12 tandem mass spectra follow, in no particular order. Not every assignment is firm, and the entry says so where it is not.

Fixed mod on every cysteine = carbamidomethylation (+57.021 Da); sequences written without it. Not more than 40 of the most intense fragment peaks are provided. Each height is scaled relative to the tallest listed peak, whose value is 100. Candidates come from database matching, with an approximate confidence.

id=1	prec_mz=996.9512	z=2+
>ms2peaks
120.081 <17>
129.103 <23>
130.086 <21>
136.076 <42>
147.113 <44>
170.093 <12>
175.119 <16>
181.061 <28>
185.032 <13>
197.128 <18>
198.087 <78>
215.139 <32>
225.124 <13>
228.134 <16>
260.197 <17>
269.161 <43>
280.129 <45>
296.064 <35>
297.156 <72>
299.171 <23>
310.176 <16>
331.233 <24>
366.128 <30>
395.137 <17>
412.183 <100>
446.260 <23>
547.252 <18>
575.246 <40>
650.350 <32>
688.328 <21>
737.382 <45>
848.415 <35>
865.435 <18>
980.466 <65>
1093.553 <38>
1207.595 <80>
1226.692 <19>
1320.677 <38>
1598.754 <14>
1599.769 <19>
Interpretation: S[Phospho]QVDYLNLDQSGFDALK
P(correct): 98%
Formula: C84H130N21O33P; Bonds covered: 13 of 16; Order not fixed by the main ion series: S1-Q2, D4-Y5, G12-F13
Marked peaks: 147.113 [y1], 260.197 [y2], 331.233 [y3], 446.260 [y4], 650.350 [y6], 737.382 [y7], 865.435 [y8], 980.466 [y9], 1093.553 [y10], 1207.595 [y11], 1320.677 [y12], 1598.754 [y14], 296.064 [b2], 129.103 [y1-H2O], 130.086 [y1-NH3], 848.415 [y8-NH3], 198.087 [b2-H3PO4], 297.156 [b3-H3PO4], 412.183 [b4-H3PO4], 575.246 [b5-H3PO4], 688.328 [b6-H3PO4], 228.134 [int. QV], 120.081 [imm(F)], 136.076 [imm(Y)], 1599.769 [y14 iso1]

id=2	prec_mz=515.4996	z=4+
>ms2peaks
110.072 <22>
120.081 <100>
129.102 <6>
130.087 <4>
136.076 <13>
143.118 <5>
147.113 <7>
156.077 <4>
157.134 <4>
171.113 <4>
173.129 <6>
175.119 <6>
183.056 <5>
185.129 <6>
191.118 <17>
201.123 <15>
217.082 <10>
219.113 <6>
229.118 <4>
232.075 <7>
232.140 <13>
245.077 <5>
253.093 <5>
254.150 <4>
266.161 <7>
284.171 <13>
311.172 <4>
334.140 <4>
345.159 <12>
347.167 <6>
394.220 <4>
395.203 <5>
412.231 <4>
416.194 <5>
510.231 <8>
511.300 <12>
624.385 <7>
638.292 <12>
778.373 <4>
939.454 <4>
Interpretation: FADLVDHEYSEEIVQHK
P(correct): 90%
Formula: C92H135N23O31; Bonds covered: 7 of 16; Order not fixed by the main ion series: F1-A2, L4-E12
Marked peaks: 147.113 [y1], 284.171 [y2], 412.231 [y3], 511.300 [y4], 624.385 [y5], 219.113 [b2], 334.140 [b3], 638.292 [b16^3], 129.102 [y1-H2O], 130.087 [y1-NH3], 266.161 [y2-H2O], 394.220 [y3-H2O], 395.203 [y3-NH3], 191.118 [a2], 201.123 [int. DL-CO], 217.082 [int. SE], 229.118 [int. DL], 253.093 [int. DH], 110.072 [imm(H)], 120.081 [imm(F)], 136.076 [imm(Y)]

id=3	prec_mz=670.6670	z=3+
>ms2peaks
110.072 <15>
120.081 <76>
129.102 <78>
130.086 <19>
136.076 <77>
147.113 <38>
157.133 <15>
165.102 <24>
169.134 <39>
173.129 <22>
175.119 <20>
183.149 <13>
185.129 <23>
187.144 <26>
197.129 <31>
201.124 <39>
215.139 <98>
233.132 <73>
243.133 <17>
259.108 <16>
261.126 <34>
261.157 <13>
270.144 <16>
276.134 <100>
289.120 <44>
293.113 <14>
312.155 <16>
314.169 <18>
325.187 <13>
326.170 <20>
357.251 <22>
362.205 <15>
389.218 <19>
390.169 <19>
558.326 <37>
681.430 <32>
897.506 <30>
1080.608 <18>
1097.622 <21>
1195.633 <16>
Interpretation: M[Oxidation]IEITIDDS[Phospho]PIKPVTNK
P(correct): 85%
Formula: C84H145N20O32PS; Bonds covered: 6 of 16; Order not fixed by the main ion series: M1-I2, I4-K12, P13-V14
Marked peaks: 147.113 [y1], 261.157 [y2], 362.205 [y3], 558.326 [y5], 261.126 [b2], 390.169 [b3], 129.102 [y1-H2O], 130.086 [y1-NH3], 1080.608 [y10-H3PO4], 1195.633 [y11-H3PO4], 197.129 [b2-CH4SO], 326.170 [b3-CH4SO], 233.132 [a2]

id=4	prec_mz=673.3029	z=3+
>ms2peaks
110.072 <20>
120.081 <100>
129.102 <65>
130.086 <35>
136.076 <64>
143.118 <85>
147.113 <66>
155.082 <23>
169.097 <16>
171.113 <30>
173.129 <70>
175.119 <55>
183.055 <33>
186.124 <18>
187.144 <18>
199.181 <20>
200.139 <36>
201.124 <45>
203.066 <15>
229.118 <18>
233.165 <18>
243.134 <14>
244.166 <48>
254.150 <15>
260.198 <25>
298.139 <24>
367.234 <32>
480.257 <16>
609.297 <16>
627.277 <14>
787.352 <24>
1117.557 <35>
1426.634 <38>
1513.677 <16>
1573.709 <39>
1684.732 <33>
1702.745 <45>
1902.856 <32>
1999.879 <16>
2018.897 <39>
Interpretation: unknown

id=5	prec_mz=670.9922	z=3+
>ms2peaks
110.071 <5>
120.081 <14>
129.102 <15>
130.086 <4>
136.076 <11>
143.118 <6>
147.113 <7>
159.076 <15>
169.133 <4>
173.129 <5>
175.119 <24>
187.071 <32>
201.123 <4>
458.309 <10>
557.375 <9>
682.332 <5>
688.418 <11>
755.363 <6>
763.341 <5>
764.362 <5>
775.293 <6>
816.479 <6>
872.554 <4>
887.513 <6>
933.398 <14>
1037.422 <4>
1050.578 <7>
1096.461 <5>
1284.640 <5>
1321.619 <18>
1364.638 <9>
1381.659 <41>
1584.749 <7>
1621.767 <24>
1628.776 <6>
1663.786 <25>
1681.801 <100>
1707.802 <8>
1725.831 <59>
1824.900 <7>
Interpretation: DAVPTENPVYAQMVALVR and a calcium ion in place of two protons (+37.947 Da), position not fixed by the fragments
P(correct): 90%
Protein match: Importin-5 (LOC118262844, A0A2H1V8C6)
Marked peaks: 175.119 [y1], 458.309 [y4], 557.375 [y5], 688.418 [y6], 816.479 [y7], 887.513 [y8], 1050.578 [y9], 764.362 [y13^2], 1628.776 [y14], 1725.831 [y15], 1824.900 [y16], 187.071 [b2], 755.363 [y13-H2O^2], 159.076 [a2], 136.076 [imm(Y)]

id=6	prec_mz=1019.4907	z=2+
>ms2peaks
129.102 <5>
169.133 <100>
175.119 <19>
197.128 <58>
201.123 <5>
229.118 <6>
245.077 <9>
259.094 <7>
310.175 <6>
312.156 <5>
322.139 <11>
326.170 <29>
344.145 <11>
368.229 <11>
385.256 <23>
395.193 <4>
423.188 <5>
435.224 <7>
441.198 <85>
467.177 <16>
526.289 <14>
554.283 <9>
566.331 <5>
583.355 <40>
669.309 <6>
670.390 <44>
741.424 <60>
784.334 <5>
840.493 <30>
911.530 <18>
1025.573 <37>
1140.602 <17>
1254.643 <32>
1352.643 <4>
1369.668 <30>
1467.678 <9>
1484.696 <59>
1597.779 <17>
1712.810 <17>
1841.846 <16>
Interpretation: PVEDIDDNDNAVASPTPLR
P(correct): 99%
Formula: C85H136N24O34; Bonds covered: 15 of 18; Order not fixed by the main ion series: P1-V2, P15-T16, P17-L18
Marked peaks: 175.119 [y1], 385.256 [y3], 583.355 [y5], 670.390 [y6], 741.424 [y7], 840.493 [y8], 911.530 [y9], 1025.573 [y10], 1140.602 [y11], 1254.643 [y12], 1369.668 [y13], 1484.696 [y14], 1597.779 [y15], 1712.810 [y16], 1841.846 [y17], 197.128 [b2], 326.170 [b3], 441.198 [b4], 554.283 [b5], 669.309 [b6], 784.334 [b7], 368.229 [y3-NH3], 566.331 [y5-NH3], 1352.643 [y13-NH3], 1467.678 [y14-NH3], 423.188 [b4-H2O], 169.133 [a2], 526.289 [a5], 201.123 [int. VE-CO], 229.118 [int. VE], 245.077 [int. ED], 344.145 [int. VED]

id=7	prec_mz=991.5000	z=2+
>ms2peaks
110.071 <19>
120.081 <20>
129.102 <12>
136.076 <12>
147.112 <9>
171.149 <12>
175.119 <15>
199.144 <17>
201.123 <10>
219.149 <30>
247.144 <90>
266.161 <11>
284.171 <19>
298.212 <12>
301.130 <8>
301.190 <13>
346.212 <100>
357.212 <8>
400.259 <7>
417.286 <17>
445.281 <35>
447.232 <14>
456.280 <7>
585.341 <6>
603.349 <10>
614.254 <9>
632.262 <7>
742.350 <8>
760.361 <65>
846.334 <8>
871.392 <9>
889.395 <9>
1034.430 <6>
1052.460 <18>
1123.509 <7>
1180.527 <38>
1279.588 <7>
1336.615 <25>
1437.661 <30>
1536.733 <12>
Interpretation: VFVVVTGVGAYEPSEYHK via the M+1 peak
P(correct): 90%
Formula: C93H137N21O27; Bonds covered: 14 of 17; Protein match: SFRICE_009682 (SFRICE_009682, A0A2H1WEE5); Order not fixed by the main ion series: V1-F2, P13-E15
Marked peaks: 147.112 [y1], 284.171 [y2], 447.232 [y3], 760.361 [y6], 889.395 [y7], 1052.460 [y8], 1123.509 [y9], 1180.527 [y10], 1279.588 [y11], 1336.615 [y12], 1437.661 [y13], 1536.733 [y14], 247.144 [b2], 346.212 [b3], 445.281 [b4], 129.102 [y1-H2O], 266.161 [y2-H2O], 742.350 [y6-H2O], 871.392 [y7-H2O], 219.149 [a2], 417.286 [a4], 171.149 [int. VV-CO], 199.144 [int. VV], 201.123 [int. VT], 298.212 [int. VVV], 301.130 [int. YH], 357.212 [int. VVTG], 614.254 [int. PSEYH], 110.071 [imm(H)], 120.081 [imm(F)], 136.076 [imm(Y)]

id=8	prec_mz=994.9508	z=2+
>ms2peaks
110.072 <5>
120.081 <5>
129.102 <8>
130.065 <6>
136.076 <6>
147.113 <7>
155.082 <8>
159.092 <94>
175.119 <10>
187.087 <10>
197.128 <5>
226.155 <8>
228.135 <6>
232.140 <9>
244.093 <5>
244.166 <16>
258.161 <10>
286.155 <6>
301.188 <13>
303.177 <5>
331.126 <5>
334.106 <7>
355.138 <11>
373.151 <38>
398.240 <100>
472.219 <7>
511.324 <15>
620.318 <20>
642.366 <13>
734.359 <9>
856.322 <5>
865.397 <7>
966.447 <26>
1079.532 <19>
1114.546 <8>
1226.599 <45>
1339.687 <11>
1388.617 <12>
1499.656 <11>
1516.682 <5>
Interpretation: ADWVQNCDDEIMLPGPK via the M+1 peak
P(correct): 99%
Formula: C85H130N22O29S2; Bonds covered: 10 of 16; Protein match: Far upstream element-binding protein 3 isoform X1 (LOC118277075, A0A9R0ERN0); Order not fixed by the main ion series: A1-W3, N6-C7, D8-I11
Marked peaks: 147.113 [y1], 244.166 [y2], 301.188 [y3], 398.240 [y4], 511.324 [y5], 642.366 [y6], 1114.546 [y10], 1388.617 [y12], 1516.682 [y13], 373.151 [b3], 472.219 [b4], 129.102 [y1-H2O], 226.155 [y2-H2O], 1499.656 [y13-NH3], 355.138 [b3-H2O], 155.082 [int. PG], 228.135 [int. VQ], 258.161 [int. WV-CO], 286.155 [int. WV], 159.092 [imm(W)]

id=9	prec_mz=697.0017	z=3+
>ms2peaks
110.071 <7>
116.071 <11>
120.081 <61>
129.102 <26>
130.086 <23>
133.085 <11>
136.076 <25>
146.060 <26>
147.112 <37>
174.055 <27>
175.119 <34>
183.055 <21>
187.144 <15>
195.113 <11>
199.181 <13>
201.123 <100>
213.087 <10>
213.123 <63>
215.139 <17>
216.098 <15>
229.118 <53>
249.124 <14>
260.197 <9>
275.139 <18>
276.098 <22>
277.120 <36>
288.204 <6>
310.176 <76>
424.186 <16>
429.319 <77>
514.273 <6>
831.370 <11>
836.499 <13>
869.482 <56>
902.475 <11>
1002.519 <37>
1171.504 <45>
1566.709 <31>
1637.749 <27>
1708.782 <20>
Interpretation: DLLTNFTLPQDAAQAAAPPP and a calcium ion in place of two protons (+37.947 Da), position not fixed by the fragments
P(correct): 40%
Marked peaks: 116.071 [y1], 213.123 [y2], 310.176 [y3], 1171.504 [y12], 229.118 [b2], 1566.709 [b14], 1637.749 [b15], 1708.782 [b16], 195.113 [y2-H2O], 201.123 [a2], 187.144 [int. LT-CO], 215.139 [int. LT], 216.098 [int. TN], 249.124 [int. FT], 120.081 [imm(F)]

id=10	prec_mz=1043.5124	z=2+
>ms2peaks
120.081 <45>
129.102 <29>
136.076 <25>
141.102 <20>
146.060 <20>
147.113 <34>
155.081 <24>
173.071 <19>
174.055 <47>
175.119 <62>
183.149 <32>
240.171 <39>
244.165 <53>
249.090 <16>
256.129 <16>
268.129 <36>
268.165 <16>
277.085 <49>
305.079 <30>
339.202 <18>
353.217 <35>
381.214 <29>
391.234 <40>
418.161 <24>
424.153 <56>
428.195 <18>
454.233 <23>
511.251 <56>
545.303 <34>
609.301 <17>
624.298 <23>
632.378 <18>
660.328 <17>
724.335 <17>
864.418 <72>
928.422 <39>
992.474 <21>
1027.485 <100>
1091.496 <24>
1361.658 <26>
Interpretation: no reliable match

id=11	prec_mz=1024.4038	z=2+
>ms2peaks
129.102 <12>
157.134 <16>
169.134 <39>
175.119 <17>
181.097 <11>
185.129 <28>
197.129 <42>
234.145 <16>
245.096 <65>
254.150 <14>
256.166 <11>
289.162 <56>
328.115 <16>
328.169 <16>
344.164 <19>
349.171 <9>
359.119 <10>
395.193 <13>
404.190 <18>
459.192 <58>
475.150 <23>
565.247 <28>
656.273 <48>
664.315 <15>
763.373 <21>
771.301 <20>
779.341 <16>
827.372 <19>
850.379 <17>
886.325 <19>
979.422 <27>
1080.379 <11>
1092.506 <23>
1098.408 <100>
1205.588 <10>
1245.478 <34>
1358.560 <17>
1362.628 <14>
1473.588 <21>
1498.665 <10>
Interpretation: DDPM[Oxidation]VDLFPDDDHDDNR via the M+1 peak
P(correct): 98%
Formula: C83H119N23O36S; Bonds covered: 12 of 16; Order not fixed by the main ion series: D1-P3, P9-D10, H13-D14
Marked peaks: 175.119 [y1], 289.162 [y2], 404.190 [y3], 656.273 [y5], 771.301 [y6], 886.325 [y7], 1098.408 [y9], 1245.478 [y10], 1358.560 [y11], 1473.588 [y12], 328.115 [b3], 475.150 [b4], 245.096 [int. PM[Oxidation]], 344.164 [int. PM[Oxidation]V], 459.192 [int. DPM[Oxidation]V]

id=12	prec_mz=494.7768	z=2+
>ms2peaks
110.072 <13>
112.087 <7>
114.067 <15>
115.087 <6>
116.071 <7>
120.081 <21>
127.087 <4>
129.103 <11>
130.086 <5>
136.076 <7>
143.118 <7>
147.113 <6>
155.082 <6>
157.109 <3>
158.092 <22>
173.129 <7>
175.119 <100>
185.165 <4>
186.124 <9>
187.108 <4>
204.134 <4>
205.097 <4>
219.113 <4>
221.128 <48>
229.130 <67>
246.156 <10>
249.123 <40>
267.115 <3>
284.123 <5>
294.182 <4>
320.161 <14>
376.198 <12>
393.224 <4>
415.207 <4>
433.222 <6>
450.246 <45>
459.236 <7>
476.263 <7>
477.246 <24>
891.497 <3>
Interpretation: PGELVAQFK
P(correct): 65%
Marked peaks: 147.113 [y1], 294.182 [y2], 891.497 [y8], 155.082 [b2], 284.123 [b3], 129.103 [y1-H2O], 130.086 [y1-NH3], 127.087 [a2], 120.081 [imm(F)]

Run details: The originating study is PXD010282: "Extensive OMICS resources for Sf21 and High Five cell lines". Species listed for the study: Spodoptera frugiperda and Trichoplusia ni. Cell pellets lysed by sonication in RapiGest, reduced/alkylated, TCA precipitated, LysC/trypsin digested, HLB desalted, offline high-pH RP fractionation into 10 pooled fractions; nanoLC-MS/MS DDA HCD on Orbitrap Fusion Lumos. Digest: trypsin. These are deconvoluted peaks, so an ion of higher charge, the precursor included, can appear at its 1+ m/z.